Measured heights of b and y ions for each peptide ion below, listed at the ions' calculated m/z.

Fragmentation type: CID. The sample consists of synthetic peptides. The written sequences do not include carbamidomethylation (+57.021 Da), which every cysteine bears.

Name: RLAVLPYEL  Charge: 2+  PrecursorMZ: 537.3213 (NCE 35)
261.145	6	y2
277.195	1	b5^2
325.721	5	b6^2
341.230	2	b3
407.253	4	b7^2
424.208	4	y3
440.298	28	b4
471.774	92	b8^2
521.261	76	y4
553.382	100	b5
634.345	19	y5
650.435	2	b6
813.498	20	b7
942.541	19	b8

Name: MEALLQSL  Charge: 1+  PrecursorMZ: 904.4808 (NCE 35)
261.090	1	b2
332.127	14	b3
347.193	6	y3
445.212	18	b4
460.277	13	y4
558.296	45	b5
573.361	15	y5
644.398	15	y6
686.354	100	b6
773.440	100	y7

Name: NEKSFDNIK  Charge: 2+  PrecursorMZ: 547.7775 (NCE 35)
244.093	15	b2
245.137	1	y4^2
260.197	3	y2
372.188	6	b3
374.240	40	y3
418.183	3	b7^2
426.235	40	y7^2
459.220	8	b4
474.725	4	b8^2
489.267	10	y4
490.756	16	y8^2
606.288	2	b5
636.335	21	y5
721.315	31	b6
723.367	100	y6
835.358	8	b7
851.462	44	y7
948.442	11	b8
980.505	1	y8

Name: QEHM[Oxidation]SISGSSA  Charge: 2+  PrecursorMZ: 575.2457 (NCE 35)
177.087	22	y2
264.119	13	y3
321.140	9	y4
395.167	9	b3
408.173	78	y5
415.179	4	b7^2
443.690	9	b8^2
487.206	30	b9^2
530.722	83	b10^2
542.203	9	b4
608.289	4	y7
629.235	4	b5
742.319	100	b6
755.324	9	y8
829.351	30	b7
886.372	17	b8
892.383	4	y9
973.404	48	b9

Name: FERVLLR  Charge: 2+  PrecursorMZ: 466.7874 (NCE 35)
175.119	41	y1
277.118	10	b2
288.203	10	y2
323.190	1	b5^2
328.732	100	y5^2
379.732	2	b6^2
393.253	8	y6^2
401.287	19	y3
433.219	13	b3
500.355	34	y4
532.288	8	b4
645.372	25	b5
656.457	4	y5
758.456	61	b6
785.499	1	y6

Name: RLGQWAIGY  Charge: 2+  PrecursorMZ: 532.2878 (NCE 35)
182.081	23	y1
239.103	53	y2
270.192	1	b2
352.187	18	y3
356.698	4	b6^2
413.240	12	b7^2
423.224	5	y4
441.751	23	b8^2
455.272	8	b4
609.303	7	y5
641.352	8	b5
712.389	32	b6
794.383	1	y7
825.473	100	b7
882.494	34	b8

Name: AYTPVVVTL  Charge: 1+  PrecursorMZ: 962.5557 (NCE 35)
431.286	2	y4
433.208	1	b4
530.355	5	y5
532.277	10	b5
627.408	59	y6
631.345	44	b6
728.455	18	y7
730.413	100	b7
831.461	57	b8

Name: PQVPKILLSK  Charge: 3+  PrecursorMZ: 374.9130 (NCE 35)
147.113	8	y1
226.119	62	b2
230.660	3	y4^2
234.145	17	y2
275.671	15	b5^2
287.202	54	y5^2
325.187	51	b3
332.213	51	b6^2
347.229	71	y3
351.250	4	y6^2
388.755	11	b7^2
399.776	17	y7^2
422.240	13	b4
445.297	5	b8^2
449.310	31	y8^2
460.313	100	y4
488.813	33	b9^2
513.340	11	y9^2
550.335	35	b5
573.397	38	y5
663.419	5	b6
701.492	2	y6
776.503	1	b7
798.545	7	y7

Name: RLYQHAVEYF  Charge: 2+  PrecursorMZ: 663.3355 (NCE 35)
329.150	6	y2
349.690	3	b5^2
383.182	7	y6^2
385.209	9	b6^2
434.743	9	b7^2
458.192	2	y3
499.264	34	b8^2
528.743	2	y8^2
557.261	6	y4
561.314	5	b4
580.796	100	b9^2
585.285	3	y9^2
628.298	6	y5
698.373	5	b5
765.357	2	y6
769.410	8	b6
868.479	12	b7
997.521	6	b8
1160.585	2	b9

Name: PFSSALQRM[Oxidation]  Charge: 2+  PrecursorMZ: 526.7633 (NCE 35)
166.053	9	y1
245.128	33	b2
317.671	1	y5^2
322.154	11	y2
332.160	17	b3
404.703	2	y7^2
419.193	14	b4
444.240	17	b8^2
450.213	29	y3
478.237	18	y8^2
490.230	18	b5
563.297	32	y4
603.314	10	b6
634.334	42	y5
721.366	32	y6
731.372	5	b7
808.398	100	y7
887.473	17	b8
955.467	14	y8

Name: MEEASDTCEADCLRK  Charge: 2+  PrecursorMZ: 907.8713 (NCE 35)
261.090	3	b2
303.214	5	y2
390.133	13	b3
416.298	4	y3
446.221	1	y7^2
461.170	13	b4
526.237	2	y8^2
548.202	3	b5
576.329	92	y4
634.274	10	y10^2
663.229	16	b6
677.790	20	y11^2
691.356	30	y5
713.308	39	y12^2
762.393	41	y6
764.277	12	b7
777.830	65	y13^2
834.819	8	b14^2
842.351	12	y14^2
891.435	35	y7
924.307	4	b8
1051.466	28	y8
1053.350	15	b9
1124.387	6	b10
1152.514	100	y9
1239.414	25	b11
1267.541	28	y10
1354.573	35	y11
1425.610	12	y12
1512.529	1	b13
1554.652	6	y13
1668.630	7	b14